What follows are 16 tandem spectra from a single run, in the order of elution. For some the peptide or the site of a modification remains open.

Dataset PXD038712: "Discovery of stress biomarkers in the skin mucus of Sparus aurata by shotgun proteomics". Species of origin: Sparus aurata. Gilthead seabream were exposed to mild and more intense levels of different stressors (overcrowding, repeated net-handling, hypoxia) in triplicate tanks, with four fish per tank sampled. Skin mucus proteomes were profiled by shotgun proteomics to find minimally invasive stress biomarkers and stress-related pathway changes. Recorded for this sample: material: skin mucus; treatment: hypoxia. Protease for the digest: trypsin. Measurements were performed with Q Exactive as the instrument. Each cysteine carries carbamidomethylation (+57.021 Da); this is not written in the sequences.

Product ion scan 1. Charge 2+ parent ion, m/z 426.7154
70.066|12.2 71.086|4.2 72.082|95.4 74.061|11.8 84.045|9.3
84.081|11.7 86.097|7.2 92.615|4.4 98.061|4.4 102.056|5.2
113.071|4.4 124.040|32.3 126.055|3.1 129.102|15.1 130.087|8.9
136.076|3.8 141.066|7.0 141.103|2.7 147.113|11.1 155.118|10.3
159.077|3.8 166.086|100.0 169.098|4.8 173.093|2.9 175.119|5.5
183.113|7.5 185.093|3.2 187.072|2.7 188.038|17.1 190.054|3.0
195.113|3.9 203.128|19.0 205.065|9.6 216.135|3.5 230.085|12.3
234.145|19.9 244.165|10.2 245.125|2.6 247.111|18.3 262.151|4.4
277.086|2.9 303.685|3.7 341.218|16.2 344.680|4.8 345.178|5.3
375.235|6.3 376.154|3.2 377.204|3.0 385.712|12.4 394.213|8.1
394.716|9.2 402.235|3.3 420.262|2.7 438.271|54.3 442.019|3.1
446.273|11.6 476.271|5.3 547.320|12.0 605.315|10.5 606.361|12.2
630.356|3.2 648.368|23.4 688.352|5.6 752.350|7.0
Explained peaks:
ion	m/z
y1 +R	175.12
y2 +S	262.15
y3 +L	375.24
y4 +A	446.27
y5 +T	547.32
y6 +T	648.37
b2 +GM[Oxidation]	205.07
y2-17	245.13
y6-18	630.36
b2-64	141.07
precursor-64(2+)	394.72
imm. T	74.06
imm. L/I	86.10
Leading candidate: GM[Oxidation]TTALSR
Probability: 90%
Also possible: -
PTMs: oxidation on M2
Mass error: -1.0 ppm
Matched intensity: 15%
Neutral mass: 851.416 Da

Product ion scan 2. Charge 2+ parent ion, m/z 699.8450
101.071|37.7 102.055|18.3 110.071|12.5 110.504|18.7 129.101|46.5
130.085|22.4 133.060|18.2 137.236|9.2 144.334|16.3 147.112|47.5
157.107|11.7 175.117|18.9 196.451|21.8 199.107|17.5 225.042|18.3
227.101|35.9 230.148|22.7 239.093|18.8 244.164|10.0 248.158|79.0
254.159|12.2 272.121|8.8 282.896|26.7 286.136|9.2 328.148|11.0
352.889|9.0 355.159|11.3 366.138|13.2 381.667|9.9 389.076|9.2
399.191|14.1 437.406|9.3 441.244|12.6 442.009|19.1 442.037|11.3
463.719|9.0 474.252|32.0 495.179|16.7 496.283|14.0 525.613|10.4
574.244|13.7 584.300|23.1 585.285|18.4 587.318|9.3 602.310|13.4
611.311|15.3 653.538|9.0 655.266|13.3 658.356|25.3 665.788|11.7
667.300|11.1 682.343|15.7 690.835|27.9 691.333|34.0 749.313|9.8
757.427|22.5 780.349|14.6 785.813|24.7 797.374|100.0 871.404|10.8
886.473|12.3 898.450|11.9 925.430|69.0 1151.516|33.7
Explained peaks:
ion	m/z
y1 +K	147.11
y2 +T	248.16
y4 +PE	474.25
y5 +Q	602.31
b2 +RP	254.16
b4 +LE	496.28
b5 +D	611.31
b6 +A	682.34
b7 +D	797.37
b7(2+)	399.19
b8 +Q	925.43
b10 +PE	1151.52
y1-18	129.10
y1-17	130.09
y2-18	230.15
y5-18	584.30
y5-17	585.29
b7-17	780.35
precursor-18(2+)	690.84
precursor-17(2+)	691.33
internal PE-28	199.11
internal PE	227.10
internal PET	328.15
internal QPE	355.16
imm. Q	101.07
imm. E	102.06
Leading candidate: RPLEDADQPETK
Probability: 99%
Also possible: -
PTMs: none
Mass error: -2.3 ppm
Matched intensity: 60%
Neutral mass: 1397.675 Da

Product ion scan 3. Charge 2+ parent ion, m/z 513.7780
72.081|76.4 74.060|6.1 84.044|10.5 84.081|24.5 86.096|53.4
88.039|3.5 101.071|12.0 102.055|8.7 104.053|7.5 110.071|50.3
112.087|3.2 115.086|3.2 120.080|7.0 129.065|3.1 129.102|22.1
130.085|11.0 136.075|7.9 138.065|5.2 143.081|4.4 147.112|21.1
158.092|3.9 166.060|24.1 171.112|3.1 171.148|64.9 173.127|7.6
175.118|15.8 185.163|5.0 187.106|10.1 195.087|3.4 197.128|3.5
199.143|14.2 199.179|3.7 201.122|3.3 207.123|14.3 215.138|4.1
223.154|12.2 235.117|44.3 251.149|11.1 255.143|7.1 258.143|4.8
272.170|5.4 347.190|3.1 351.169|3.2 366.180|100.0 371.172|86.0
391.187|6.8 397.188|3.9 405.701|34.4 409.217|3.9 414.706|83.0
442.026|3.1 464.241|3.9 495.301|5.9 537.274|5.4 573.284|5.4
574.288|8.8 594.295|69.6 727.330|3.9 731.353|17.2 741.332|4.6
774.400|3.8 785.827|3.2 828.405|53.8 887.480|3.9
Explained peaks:
ion	m/z
y1 +R	175.12
y3 +SF	409.22
y4 +Q	537.27
y5 +G	594.30
y6 +H	731.35
y6(2+)	366.18
y7 +P	828.41
y7(2+)	414.71
y8(2+) +V	464.24
b2 +VV	199.14
y1-17	158.09
y7-18(2+)	405.70
a2	171.15
internal HG	195.09
internal VP	197.13
internal PH-28	207.12
internal PH	235.12
imm. V	72.08
imm. Q-17	84.04
imm. Q	101.07
imm. H	110.07
imm. R-17	112.09
imm. F	120.08
Leading candidate: VVPHGQSFR
Probability: 99%
Also possible: -
PTMs: none
Mass error: +0.8 ppm
Matched intensity: 62%
Neutral mass: 1025.541 Da

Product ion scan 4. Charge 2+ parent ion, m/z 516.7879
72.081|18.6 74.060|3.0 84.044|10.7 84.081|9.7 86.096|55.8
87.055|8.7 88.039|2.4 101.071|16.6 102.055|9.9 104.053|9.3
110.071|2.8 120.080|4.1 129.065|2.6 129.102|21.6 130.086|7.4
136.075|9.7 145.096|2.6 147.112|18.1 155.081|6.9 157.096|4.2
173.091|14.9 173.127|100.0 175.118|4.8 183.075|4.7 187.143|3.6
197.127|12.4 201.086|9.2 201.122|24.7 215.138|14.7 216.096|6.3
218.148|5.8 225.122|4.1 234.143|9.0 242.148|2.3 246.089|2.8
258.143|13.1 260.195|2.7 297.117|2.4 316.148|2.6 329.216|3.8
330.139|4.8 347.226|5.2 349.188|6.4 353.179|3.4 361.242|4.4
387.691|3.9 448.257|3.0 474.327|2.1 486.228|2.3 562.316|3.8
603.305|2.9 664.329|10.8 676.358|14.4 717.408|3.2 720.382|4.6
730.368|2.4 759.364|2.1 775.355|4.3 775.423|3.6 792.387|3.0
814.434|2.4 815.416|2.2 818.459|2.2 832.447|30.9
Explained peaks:
ion	m/z
y1 +K	147.11
y2 +S	234.14
y3 +I	347.23
y5 +SQ	562.32
y6 +N	676.36
y7 +V	775.42
y8 +G	832.45
b2 +SL	201.12
b3 +G	258.14
y1-18	129.10
y1-17	130.09
y3-18	329.22
y8-18	814.43
y8-17	815.42
a2	173.13
internal GV	157.10
internal SQ	216.10
internal QI	242.15
internal NSQ	330.14
imm. V	72.08
imm. Q-17	84.04
imm. K-17	84.08
imm. L/I	86.10
imm. N	87.06
imm. Q	101.07
Leading candidate: SLGVNSQISK
Probability: 99%
Also possible: -
PTMs: none
Mass error: +0.1 ppm
Matched intensity: 67%
Neutral mass: 1031.561 Da

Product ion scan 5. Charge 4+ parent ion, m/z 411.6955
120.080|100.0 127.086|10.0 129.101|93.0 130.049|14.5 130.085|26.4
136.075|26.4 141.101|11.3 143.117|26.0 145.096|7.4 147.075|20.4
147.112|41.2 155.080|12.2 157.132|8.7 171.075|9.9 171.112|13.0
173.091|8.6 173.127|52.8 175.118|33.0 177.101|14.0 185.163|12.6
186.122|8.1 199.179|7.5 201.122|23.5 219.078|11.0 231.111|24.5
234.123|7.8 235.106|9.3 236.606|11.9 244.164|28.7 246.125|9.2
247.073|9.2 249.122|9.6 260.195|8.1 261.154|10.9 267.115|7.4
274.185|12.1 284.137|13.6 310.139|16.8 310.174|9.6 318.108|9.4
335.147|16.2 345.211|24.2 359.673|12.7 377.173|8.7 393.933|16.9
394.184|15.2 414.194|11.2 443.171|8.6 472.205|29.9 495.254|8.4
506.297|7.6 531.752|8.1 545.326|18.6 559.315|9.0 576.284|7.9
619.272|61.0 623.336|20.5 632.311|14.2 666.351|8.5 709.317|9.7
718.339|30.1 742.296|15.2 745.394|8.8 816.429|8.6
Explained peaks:
ion	m/z
y1 +R	175.12
y2 +C	335.15
y3 +H	472.21
y3(2+)	236.61
y4 +F	619.27
y4(2+)	310.14
y5 +V	718.34
y5(2+)	359.67
y13(4+)	393.93
a2	141.10
imm. F	120.08
y13(4+) M+1	394.18
Leading candidate: APGKDDDNIVFHCR
Probability: 90%
Also possible: -
PTMs: only the fixed ones
Mass error: +0.4 ppm
Matched intensity: 30%
Neutral mass: 1642.753 Da
Looks chimeric with: VADMALHYANK/3 at m/z 411.54, with y1 147.11, b2 171.11, y2 261.15, y4 495.25, y5 632.31, y6 745.39, y7 816.43

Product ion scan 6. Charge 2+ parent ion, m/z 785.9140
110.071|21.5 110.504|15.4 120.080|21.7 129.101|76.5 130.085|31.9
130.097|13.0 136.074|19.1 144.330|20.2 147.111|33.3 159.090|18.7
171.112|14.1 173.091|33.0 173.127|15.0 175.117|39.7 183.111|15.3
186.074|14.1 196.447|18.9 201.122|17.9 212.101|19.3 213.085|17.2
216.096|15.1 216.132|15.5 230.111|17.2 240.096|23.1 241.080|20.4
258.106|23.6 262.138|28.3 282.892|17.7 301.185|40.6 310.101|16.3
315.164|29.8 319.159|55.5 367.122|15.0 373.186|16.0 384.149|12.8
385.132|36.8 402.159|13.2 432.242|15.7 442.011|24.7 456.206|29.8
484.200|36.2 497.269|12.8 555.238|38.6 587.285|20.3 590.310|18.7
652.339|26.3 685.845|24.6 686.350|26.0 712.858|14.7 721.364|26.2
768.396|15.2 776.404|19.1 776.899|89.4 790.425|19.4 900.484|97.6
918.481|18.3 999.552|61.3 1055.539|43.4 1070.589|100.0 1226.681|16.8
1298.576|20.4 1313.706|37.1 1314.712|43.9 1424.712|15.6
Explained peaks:
ion	m/z
y1 +R	175.12
y5	587.29
y6 +V	686.35
y8 +LT	900.48
y9 +V	999.55
y10 +A	1070.59
y12 +GV	1226.68
y13 +S	1313.71
b2 +QE	258.11
b4 +SG	402.16
b2-18	240.10
b2-17	241.08
b4-18	384.15
b4-17	385.13
b5-17	484.20
b6-17	555.24
a2	230.11
precursor-18(2+)	776.90
internal TVN	315.16
y13 M+1	1314.71
Leading candidate: QESGVAVLTVNNPSR
Probability: 99%
Also possible: -
PTMs: none
Mass error: +1.5 ppm
Matched intensity: 44%
Neutral mass: 1569.813 Da

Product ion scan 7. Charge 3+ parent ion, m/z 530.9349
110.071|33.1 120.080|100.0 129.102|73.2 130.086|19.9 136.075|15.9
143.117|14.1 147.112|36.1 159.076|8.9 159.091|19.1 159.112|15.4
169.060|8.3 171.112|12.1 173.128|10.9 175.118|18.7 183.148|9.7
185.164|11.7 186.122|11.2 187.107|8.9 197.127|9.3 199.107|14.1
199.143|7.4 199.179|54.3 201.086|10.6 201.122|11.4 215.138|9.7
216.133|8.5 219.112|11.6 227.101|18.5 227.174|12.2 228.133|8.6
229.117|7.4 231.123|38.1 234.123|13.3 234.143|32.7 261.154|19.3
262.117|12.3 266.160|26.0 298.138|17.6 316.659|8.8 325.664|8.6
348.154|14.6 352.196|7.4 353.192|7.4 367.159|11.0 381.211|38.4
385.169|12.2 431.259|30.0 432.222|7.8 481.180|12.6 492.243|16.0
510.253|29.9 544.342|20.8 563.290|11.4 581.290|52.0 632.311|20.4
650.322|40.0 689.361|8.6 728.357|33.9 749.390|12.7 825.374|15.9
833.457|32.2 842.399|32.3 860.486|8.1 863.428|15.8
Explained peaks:
ion	m/z
y1 +K	147.11
y2 +S	234.14
y3 +F	381.21
y4 +E	510.25
y5 +A	581.29
y6 +F	728.36
y7 +N	842.40
b2 +KH	266.16
b5 +PEA	563.29
b6 +S	650.32
b6(2+)	325.66
b7 +V	749.39
b8 +N	863.43
b8(2+)	432.22
y1-18	129.10
y1-17	130.09
y2-18	216.13
y4-18	492.24
y7-17	825.37
b6-18	632.31
b6-18(2+)	316.66
internal AS	159.08
internal SV-28	159.11
internal SV	187.11
internal PE-28	199.11
internal EA	201.09
internal FA	219.11
internal PE	227.10
internal NF-28	234.12
internal NF	262.12
internal PEA	298.14
internal FAE	348.15
internal PEAS	385.17
imm. H	110.07
imm. F	120.08
Leading candidate: KHPEASVNFAEFSK
Probability: 99%
Also possible: -
PTMs: none
Mass error: -0.6 ppm
Matched intensity: 65%
Neutral mass: 1589.783 Da

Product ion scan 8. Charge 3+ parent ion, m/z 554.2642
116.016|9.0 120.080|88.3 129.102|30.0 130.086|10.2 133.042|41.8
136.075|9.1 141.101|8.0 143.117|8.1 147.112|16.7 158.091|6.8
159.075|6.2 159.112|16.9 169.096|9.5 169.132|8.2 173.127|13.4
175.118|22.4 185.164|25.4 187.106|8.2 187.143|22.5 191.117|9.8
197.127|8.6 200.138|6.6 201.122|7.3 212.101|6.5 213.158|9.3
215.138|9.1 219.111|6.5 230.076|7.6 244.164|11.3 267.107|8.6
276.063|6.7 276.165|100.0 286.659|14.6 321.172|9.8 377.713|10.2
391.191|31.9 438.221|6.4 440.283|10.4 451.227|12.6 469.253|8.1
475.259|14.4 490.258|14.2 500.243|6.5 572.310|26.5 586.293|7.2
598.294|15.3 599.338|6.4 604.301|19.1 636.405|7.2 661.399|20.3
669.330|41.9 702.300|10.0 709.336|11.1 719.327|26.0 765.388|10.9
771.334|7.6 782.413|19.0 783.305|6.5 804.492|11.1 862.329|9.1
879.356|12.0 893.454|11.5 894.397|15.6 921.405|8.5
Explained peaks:
ion	m/z
y1 +R	175.12
y2 +T	276.17
y3 +D	391.19
y4 +V	490.26
y5 +N	604.30
y6 +D	719.33
y7 +C	879.36
b2 +FA	219.11
b4 +IH	469.25
b5 +E	598.29
b6 +A	669.33
b7 +L	782.41
y1-17	158.09
y5-18	586.29
y6-17	702.30
y7-17	862.33
a2	191.12
internal DN	230.08
internal HE	267.11
internal CD	276.06
internal AIHE	451.23
imm. F	120.08
imm. C(cam)	133.04
Leading candidate: FAIHEALCDNVDTR
Probability: 99%
Also possible: -
PTMs: only the fixed ones
Mass error: +2.0 ppm
Matched intensity: 52%
Neutral mass: 1659.771 Da

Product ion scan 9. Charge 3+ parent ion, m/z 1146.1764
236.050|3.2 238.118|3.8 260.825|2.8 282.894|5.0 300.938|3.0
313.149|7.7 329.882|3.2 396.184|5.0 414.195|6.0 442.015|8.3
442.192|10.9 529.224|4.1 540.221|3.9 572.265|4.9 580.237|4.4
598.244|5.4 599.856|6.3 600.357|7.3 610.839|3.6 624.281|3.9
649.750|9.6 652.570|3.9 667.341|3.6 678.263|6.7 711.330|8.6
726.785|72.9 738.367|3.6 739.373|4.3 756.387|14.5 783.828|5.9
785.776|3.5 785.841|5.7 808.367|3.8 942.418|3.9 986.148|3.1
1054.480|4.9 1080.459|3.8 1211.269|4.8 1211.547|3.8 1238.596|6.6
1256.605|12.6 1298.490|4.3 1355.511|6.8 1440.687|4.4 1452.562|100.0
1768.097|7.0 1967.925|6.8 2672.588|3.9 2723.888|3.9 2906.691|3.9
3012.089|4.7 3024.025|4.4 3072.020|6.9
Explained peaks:
ion	m/z
y5	624.28
y10	1298.49
y10(2+)	649.75
y11 +G	1355.51
y11(2+)	678.26
y12 +P	1452.56
y12(2+)	726.79
b9	756.39
b15	1256.61
b17 +PS	1440.69
b8-18	667.34
b9-18	738.37
b15-18	1238.60
internal APSG	313.15
internal PSGAT	414.20
internal PSAGE	442.19
internal PSAGES	529.22
internal PGPCQ	540.22
Leading candidate: LAPSGATSAPSGTSAPSAGESSIPGPCQECYCGPK
Probability: 60%
Also possible: anything else (40%)
Neutral mass: 3435.507 Da

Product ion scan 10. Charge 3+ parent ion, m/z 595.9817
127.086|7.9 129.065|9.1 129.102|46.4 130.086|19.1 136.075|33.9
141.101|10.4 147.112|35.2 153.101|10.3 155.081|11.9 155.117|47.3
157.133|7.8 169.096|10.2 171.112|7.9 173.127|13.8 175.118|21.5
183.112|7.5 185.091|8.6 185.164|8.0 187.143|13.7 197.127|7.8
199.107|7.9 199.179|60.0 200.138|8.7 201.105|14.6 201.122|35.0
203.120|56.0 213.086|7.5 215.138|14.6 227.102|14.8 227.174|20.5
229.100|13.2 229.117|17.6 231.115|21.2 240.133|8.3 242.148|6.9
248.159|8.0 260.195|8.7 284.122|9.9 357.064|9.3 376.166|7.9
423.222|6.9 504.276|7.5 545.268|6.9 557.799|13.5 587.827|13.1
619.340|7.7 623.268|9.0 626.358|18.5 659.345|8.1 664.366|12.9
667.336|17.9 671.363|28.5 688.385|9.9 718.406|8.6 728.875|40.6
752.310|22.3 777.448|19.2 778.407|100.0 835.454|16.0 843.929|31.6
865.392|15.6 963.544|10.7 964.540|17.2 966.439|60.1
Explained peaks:
ion	m/z
y1 +R	175.12
y6	659.35
y10(2+)	557.80
y12(2+) +NL	671.36
y13(2+) +D	728.88
y14(2+) +V	778.41
y15(2+) +M	843.93
b2 +VM	231.12
a2	203.12
Leading candidate: VMVDNLALRDGQEGIR
Probability: 90%
Also possible: -
PTMs: none
Mass error: +1.7 ppm
Matched intensity: 27%
Neutral mass: 1784.923 Da

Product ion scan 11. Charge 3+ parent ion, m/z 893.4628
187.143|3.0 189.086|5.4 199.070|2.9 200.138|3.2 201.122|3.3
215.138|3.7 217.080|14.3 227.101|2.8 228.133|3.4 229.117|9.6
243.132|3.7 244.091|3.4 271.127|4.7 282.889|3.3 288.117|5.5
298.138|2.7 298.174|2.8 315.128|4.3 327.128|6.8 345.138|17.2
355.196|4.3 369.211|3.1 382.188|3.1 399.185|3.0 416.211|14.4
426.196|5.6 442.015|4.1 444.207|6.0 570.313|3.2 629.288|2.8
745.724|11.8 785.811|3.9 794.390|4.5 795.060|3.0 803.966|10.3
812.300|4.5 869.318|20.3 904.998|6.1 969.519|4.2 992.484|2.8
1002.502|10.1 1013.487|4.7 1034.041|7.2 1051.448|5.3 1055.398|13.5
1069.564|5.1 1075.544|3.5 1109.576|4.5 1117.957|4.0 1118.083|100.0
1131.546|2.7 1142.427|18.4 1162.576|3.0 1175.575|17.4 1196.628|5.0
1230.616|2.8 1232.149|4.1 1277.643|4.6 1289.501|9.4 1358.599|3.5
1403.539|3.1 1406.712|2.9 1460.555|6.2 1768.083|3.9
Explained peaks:
ion	m/z
y11(2+)	570.31
y15(2+)	803.97
y17(2+) +SD	905.00
y18(2+) +E	969.52
y19(2+) +E	1034.04
y20(2+) +A	1069.56
y21(2+) +P	1118.08
b2 +SE	217.08
b3 +A	288.12
b4 +G	345.14
b5 +V	444.21
y21-17(2+)	1109.58
b2-18	199.07
b4-18	327.13
b5-18	426.20
a2	189.09
a5	416.21
internal EV-28	201.12
internal AGV	228.13
internal EV	229.12
internal DQ	244.09
internal PAE	298.14
internal GQE	315.13
Leading candidate: SEAGVPAEESDQLLIRPLGAGQEVGR
Probability: 90%
Also possible: -
PTMs: none
Mass error: -0.2 ppm
Matched intensity: 52%
Neutral mass: 2677.367 Da

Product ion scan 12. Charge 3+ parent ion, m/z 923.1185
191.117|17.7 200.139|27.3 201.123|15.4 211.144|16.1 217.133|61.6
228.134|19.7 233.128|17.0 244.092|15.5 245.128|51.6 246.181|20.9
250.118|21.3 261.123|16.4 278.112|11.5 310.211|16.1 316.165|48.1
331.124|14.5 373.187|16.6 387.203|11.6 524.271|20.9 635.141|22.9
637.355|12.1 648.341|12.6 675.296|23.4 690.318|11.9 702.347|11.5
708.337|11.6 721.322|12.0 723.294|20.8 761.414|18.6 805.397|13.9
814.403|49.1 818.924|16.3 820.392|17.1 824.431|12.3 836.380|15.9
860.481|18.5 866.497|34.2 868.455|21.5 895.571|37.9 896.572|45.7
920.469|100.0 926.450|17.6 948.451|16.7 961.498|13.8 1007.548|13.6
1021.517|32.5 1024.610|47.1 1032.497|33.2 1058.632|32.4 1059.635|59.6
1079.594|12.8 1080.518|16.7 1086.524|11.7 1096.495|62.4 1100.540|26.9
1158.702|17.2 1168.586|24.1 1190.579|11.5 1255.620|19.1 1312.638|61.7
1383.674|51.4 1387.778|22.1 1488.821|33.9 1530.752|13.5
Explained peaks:
ion	m/z
y7	723.29
y8 +L	836.38
y10 +PY	1096.50
b2 +NY	278.11
y10-64	1032.50
a2	250.12
Leading candidate: NYPIVLSNEVLSNEVPYLGGDAEM[Oxidation]K
Probability: 60%
Also possible: anything else (40%)
Neutral mass: 2766.334 Da

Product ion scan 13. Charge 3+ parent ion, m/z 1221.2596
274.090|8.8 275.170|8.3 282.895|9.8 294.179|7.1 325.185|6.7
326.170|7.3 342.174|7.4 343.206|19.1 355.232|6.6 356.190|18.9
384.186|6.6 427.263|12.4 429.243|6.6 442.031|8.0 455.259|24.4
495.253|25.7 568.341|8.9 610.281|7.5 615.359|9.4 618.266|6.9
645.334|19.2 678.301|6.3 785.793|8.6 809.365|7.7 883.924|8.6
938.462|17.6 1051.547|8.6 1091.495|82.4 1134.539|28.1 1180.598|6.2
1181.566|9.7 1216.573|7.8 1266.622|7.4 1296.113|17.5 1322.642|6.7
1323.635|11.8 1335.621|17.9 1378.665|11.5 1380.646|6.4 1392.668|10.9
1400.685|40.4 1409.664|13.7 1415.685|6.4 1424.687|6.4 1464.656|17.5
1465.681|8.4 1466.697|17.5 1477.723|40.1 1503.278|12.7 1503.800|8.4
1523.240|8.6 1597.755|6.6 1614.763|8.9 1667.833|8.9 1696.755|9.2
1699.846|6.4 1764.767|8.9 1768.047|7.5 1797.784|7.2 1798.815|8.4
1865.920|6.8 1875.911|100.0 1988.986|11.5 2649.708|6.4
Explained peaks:
ion	m/z
y2 +QK	275.17
y4 +GY	495.25
y5 +D	610.28
y7 +QA	809.37
y10 +PLD	1134.54
y12 +FV	1380.65
y13 +P	1477.72
y14 +H	1614.76
y24(2+)	1400.69
b6	618.27
y11-17	1216.57
y14-17	1597.76
b4-18	384.19
internal PLD	326.17
Leading candidate: LNSSSELMPITWNEFANIHPFVPLDQADGYQK
Probability: 90%
Also possible: -
PTMs: none
Mass error: +0.3 ppm
Matched intensity: 23%
Neutral mass: 3660.757 Da

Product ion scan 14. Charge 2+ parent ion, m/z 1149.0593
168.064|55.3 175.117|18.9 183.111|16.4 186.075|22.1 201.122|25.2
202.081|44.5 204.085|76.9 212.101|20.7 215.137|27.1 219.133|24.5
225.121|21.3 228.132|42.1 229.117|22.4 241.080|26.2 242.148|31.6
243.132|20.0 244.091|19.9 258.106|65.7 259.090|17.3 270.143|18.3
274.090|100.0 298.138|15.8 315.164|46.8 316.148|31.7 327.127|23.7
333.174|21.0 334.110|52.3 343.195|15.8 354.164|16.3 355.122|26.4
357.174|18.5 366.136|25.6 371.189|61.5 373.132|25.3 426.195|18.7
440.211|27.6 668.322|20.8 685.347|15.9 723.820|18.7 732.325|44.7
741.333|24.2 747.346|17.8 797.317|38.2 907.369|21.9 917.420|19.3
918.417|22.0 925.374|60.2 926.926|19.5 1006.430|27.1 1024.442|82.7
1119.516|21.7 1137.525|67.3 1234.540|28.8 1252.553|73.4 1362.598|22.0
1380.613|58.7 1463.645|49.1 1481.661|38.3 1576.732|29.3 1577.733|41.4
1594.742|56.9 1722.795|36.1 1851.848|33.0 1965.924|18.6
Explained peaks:
ion	m/z
y2 +SL	219.13
y3 +N	333.17
b2 +EE	259.09
b3 +N	373.13
b7	797.32
b8 +Q	925.37
b9 +V	1024.44
b10 +L	1137.53
b11 +D	1252.55
b12 +Q	1380.61
b13 +T	1481.66
b13(2+)	741.33
b14 +L	1594.74
b15 +Q	1722.80
b16 +E	1851.85
y2-18	201.12
y3-18	315.16
y3-17	316.15
y6-18	685.35
b2-18	241.08
b3-18	355.12
b8-18	907.37
b9-18	1006.43
b10-18	1119.52
b11-18	1234.54
b12-18	1362.60
b13-18	1463.65
b13-18(2+)	732.33
b14-18	1576.73
b16-18(2+)	917.42
internal NS	202.08
internal TL	215.14
internal EL-18	225.12
internal QV	228.13
internal LD	229.12
internal LQ	242.15
internal EL	243.13
internal EN	244.09
internal QE	258.11
internal QTL	343.20
internal LDQ	357.17
internal LQE	371.19
b14-18 M+1	1577.73
Leading candidate: EENVGMHQVLDQTLQELNSL
Probability: 99%
Also possible: -
PTMs: none
Mass error: +1.5 ppm
Matched intensity: 71%
Neutral mass: 2296.104 Da

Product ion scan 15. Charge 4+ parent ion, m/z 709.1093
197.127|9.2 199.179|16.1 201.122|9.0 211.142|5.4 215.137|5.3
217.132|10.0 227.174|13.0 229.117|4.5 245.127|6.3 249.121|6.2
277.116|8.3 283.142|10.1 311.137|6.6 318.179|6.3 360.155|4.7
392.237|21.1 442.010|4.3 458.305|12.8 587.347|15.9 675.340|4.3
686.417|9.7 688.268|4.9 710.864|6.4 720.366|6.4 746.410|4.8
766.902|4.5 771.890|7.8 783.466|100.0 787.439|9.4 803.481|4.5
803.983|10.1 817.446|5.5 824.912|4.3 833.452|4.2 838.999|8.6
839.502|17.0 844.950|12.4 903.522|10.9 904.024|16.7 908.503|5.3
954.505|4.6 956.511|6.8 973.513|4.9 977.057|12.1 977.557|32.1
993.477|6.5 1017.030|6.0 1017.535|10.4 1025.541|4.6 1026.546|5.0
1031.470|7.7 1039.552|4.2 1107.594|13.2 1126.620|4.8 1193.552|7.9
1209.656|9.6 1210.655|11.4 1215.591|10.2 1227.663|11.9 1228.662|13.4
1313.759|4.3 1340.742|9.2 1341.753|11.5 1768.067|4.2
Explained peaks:
ion	m/z
y8	746.41
y9 +A	817.45
y10 +H	954.51
y11 +A	1025.54
y15(2+)	766.90
y17(2+) +GV	844.95
y20(2+) +GSL	973.51
y21(2+) +S	1017.03
b7	688.27
y21(2+) M+1	1017.54
y11 M+1	1026.55
Leading candidate: CGGQGDLLSGSLGVLAHWAHAASAAGTLR
Probability: 90%
Also possible: -
PTMs: only the fixed ones
Mass error: -0.3 ppm
Matched intensity: 10%
Neutral mass: 2832.408 Da

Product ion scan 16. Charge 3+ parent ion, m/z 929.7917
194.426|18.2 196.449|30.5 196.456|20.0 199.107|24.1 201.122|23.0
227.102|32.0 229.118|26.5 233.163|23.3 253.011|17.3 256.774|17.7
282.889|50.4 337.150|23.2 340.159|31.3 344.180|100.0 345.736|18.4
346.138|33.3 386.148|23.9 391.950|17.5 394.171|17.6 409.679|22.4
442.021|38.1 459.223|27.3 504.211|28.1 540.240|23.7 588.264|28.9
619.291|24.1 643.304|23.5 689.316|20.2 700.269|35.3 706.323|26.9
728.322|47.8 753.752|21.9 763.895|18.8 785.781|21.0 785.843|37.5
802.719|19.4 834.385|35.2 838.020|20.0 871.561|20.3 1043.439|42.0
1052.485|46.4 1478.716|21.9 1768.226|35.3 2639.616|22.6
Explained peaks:
ion	m/z
y3 +PEV	344.18
y4 +C	504.21
y9	1043.44
b3 +[Gln->pyro-Glu]-QFS	346.14
b4 +L	459.22
b5 +E	588.26
b6 +T	689.32
y2-18	229.12
b7-18	728.32
internal PQN	340.16
internal PQNAE	540.24
internal PQNAEC	700.27
Leading candidate: [Gln->pyro-Glu]-QFSLETGILADNIVFLPQNAECPEV
Probability: 90%
Also possible: -
PTMs: cyclisation to pyroglutamate on the N-terminus
Mass error: +2.1 ppm
Matched intensity: 35%
Neutral mass: 2786.353 Da